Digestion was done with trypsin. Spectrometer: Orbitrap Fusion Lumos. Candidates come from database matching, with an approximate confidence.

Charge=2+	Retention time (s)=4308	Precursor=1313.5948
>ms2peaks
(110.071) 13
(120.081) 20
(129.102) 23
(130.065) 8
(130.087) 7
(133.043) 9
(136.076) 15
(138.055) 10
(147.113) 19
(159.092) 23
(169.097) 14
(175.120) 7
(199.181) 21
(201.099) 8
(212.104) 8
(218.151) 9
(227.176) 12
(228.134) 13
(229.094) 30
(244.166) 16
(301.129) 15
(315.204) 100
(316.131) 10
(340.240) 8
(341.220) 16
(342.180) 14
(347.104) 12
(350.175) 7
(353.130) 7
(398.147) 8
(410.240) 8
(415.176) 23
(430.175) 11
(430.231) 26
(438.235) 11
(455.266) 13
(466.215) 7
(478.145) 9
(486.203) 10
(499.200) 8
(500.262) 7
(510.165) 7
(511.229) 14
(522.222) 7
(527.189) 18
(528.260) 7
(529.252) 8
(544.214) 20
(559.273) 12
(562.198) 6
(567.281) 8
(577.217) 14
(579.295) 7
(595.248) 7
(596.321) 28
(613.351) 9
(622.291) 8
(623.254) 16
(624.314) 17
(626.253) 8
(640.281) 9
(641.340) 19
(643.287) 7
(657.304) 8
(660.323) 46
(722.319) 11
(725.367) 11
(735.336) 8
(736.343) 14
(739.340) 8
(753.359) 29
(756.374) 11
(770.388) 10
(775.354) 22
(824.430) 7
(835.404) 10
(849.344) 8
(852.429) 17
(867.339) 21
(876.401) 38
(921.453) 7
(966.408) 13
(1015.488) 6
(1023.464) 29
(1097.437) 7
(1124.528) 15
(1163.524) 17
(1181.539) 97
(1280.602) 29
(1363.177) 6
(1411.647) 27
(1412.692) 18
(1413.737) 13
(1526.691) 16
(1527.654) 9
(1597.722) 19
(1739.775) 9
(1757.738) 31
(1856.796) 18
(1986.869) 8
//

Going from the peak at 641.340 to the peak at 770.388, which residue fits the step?
Measured gap 129.048 versus residue mass 129.043: a match to glutamate (E).

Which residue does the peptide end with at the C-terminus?
Lysine (K)

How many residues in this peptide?
23 residues.

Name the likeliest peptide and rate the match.
LLNNWEVC(cam)ADMVGTFTDTEDPAK (firm)

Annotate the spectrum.
120.081  imm. F
129.102  y(1)-H2O
130.087  y(1)-NH3
133.043  imm. C(cam)
147.113  y(1)
159.092  imm. W
169.097  int PA
199.181  a(2)
201.099  int NN-CO
218.151  y(2)
227.176  b(2)
228.134  int LN
229.094  int NN
301.129  int NW
315.204  y(3)
316.131  int WE
341.220  b(3)
342.180  int LNN
347.104  int C(cam)AD
350.175  int TFT
415.176  int NNW
430.175  int NWE
430.231  y(4)
438.235  b(4)-NH3
455.266  b(4)
478.145  int C(cam)ADM
528.260  int LNNW
544.214  int NNWE
559.273  y(5)
613.351  a(5)
624.314  b(5)-NH3
641.340  b(5)
643.287  y(6)-NH3
660.323  y(6)
753.359  b(6)-NH3
770.388  b(6)
775.354  y(7)
852.429  b(7)-NH3
876.401  y(8)
1023.464  y(9)
1124.528  y(10)
1163.524  y(11)-H2O
1181.539  y(11)
1280.602  y(12)
1411.647  y(13)
1526.691  y(14)
1597.722  y(15)
1757.738  y(16)
1856.796  y(17)

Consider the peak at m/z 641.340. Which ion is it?
The signal at m/z 641.340 corresponds to b(5), namely the first 5 residues (LLNNW), charge 1+.